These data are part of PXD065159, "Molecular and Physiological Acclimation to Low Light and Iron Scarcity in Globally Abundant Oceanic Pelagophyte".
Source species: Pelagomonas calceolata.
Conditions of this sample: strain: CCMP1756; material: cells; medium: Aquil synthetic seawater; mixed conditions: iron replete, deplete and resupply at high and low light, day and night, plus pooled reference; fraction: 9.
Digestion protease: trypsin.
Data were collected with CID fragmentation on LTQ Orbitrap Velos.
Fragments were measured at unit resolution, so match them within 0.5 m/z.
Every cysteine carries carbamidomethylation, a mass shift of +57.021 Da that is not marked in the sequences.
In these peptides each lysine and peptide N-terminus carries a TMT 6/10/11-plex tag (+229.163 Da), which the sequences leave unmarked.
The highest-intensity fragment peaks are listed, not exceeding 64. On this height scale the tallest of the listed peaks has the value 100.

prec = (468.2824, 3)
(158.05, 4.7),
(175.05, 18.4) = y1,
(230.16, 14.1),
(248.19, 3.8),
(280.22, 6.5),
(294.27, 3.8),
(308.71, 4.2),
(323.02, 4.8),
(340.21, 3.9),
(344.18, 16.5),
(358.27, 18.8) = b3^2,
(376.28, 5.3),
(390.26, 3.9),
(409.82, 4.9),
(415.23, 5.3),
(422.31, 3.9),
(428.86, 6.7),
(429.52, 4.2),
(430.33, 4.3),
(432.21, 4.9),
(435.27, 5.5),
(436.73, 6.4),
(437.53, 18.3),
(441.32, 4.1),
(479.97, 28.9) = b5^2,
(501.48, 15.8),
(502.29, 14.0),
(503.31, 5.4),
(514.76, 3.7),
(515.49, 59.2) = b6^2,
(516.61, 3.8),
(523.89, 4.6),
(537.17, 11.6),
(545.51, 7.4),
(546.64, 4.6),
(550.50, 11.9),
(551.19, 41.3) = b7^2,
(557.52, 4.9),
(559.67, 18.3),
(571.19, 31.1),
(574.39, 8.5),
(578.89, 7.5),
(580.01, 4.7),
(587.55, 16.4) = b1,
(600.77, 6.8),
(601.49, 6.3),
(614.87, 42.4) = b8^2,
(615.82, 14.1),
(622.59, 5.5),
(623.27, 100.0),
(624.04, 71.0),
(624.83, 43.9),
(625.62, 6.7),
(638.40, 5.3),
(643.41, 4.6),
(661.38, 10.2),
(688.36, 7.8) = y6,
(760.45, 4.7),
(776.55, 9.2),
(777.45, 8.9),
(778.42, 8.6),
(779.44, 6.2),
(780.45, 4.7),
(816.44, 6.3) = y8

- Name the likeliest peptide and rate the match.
  KGAWGAAQR
Probability correct: 0.99

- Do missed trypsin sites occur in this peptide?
  1 in total, after K1.